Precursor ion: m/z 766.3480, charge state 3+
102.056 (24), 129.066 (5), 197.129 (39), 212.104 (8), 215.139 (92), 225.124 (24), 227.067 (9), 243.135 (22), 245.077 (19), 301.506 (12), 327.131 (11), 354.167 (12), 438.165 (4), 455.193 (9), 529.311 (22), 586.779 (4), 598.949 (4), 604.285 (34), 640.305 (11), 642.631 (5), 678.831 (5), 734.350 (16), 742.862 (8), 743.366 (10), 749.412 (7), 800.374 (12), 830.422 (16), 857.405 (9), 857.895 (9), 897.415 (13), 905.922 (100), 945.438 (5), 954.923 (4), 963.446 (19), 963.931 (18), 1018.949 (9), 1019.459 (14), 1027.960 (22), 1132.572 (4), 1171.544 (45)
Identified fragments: [(529.311, "y4"), (830.422, "y6 +WD"), (945.438, "y7 +D"), (1171.544, "y9 +PE"), (678.831, "y10^2 +K[Carbamidomethyl]"), (742.862, "y11^2 +Q"), (800.374, "y12^2 +D"), (857.405, "y13^2 +N"), (905.922, "y14^2 +P"), (963.446, "y15^2 +D"), (642.631, "y15^3"), (1027.960, "y16^2 +E"), (243.135, "b2 +EI"), (734.350, "y11-NH3^2"), (897.415, "y14-NH3^2"), (954.923, "y15-NH3^2"), (1018.949, "y16-H2O^2"), (1019.459, "y16-NH3^2"), (225.124, "b2-H2O"), (354.167, "b3-H2O"), (102.056, "a1"), (215.139, "a2"), (212.104, "internal-PN"), (227.067, "internal-ED-H2O"), (245.077, "internal-ED"), (327.131, "internal-DPN"), (455.193, "internal-PNDQ"), (640.305, "internal-PNDQK[Carbamidomethyl]"), (743.366, "y11^2 isotope")]
Proposed sequence: EIEDPNDQK[Carbamidomethyl]PEDWDERPK (0.90)
Formula: C97H145N27O38 | Theoretical neutral mass: 2296.0244 Da | Backbone bonds with an ion: 11 of 17 | Precursor neutral mass: 2296.022 Da | Residues the ladder does not order: E1-I2, P10-E11, W13-D14, E15-K18

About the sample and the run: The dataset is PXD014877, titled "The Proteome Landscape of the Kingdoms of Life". Experimental condition: organism: Gallus gallus; fraction: high-pH fraction 7. Cleaved with trypsin. Mass spectrometer Q Exactive, fragmentation HCD.